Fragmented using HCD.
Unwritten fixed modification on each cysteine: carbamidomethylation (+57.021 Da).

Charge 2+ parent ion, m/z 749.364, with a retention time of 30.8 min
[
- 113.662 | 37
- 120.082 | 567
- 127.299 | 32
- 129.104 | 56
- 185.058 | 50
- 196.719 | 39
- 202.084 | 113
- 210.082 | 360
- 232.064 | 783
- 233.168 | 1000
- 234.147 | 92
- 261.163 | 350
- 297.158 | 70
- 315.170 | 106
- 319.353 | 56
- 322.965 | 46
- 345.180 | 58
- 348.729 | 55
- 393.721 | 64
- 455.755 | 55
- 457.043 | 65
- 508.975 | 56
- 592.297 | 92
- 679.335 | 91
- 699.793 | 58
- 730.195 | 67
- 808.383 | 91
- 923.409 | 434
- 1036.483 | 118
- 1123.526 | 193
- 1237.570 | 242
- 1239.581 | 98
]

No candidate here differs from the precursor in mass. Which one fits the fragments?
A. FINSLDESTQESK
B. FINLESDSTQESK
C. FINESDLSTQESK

Pick A, FINSLDESTQESK. How many b and y ions match? 9 for A, 6 for B and 6 for C.

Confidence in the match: 0.99
Fragment ions:
120.082: Imm-F
129.104: y1-H2O
202.084: NS internal
233.168: a2
234.147: y2
261.163: b2
297.158: INS-H2O internal
315.170: INS internal
345.180: y3-H2O
592.297: y5
679.335: y6
808.383: y7
923.409: y8
1036.483: y9
1123.526: y10
1237.570: y11